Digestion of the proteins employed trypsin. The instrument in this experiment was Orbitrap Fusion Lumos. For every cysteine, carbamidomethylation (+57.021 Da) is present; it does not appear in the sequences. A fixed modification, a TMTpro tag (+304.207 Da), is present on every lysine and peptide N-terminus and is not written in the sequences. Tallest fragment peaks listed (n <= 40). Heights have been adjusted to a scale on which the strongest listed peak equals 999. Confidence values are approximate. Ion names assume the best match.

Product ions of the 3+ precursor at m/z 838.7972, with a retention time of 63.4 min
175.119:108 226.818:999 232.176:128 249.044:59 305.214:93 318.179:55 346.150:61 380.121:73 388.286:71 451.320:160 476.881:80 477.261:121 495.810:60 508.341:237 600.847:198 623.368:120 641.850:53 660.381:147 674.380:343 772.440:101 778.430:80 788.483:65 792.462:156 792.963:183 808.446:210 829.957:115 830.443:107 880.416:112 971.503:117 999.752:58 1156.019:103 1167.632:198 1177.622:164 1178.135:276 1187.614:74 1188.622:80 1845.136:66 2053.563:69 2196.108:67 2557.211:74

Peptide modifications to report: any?
Modifications to report: none.

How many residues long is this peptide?
A total of 14 residues.

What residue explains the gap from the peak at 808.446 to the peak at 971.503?
The residue matching the gap of 163.057 is tyrosine (Y), residue mass 163.063.

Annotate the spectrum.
{"b6^2": 674.38, "y2": 508.34, "y5": 808.45, "b5^2": 600.85, "y8": 1167.63, "y1": 451.32, "b2": 477.26, "y3": 623.37, "y6": 971.50, "b8^2": 772.44, "intact tag": 305.21}

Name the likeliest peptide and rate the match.
GDQKYFPVYANDGK
Assignment confidence: 0.99

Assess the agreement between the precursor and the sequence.
Error -1.5 ppm vs. calculated m/z 838.7985.